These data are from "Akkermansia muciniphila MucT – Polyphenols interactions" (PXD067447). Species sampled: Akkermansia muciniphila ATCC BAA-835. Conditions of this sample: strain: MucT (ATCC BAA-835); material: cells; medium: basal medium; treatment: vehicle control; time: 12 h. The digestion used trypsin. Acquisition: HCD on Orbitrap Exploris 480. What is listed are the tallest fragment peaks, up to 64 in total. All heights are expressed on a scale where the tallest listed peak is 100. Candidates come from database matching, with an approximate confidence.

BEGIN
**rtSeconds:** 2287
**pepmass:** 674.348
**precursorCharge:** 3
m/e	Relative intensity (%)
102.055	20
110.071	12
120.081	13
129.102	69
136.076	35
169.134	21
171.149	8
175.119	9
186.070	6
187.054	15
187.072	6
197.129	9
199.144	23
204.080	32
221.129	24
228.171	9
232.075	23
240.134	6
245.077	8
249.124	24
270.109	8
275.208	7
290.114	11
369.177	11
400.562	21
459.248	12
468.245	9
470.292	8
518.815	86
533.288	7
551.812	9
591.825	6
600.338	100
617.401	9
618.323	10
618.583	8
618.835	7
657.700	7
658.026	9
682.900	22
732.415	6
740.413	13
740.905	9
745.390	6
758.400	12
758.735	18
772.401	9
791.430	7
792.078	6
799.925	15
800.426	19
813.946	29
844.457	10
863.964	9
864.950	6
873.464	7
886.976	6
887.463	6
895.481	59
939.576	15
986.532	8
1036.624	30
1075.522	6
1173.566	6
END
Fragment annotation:
120.081 → immonium F
129.102 → y1-H2O
136.076 → immonium Y
204.080 → a2
232.075 → b2
275.208 → y2
617.401 → y5
682.900 → y11(2+)
740.413 → y12(2+)
813.946 → y13(2+)
895.481 → y7
Proposed sequence: GC[+71.0371]YFDLRSIYDTIQKK
Confidence in the match: 0.75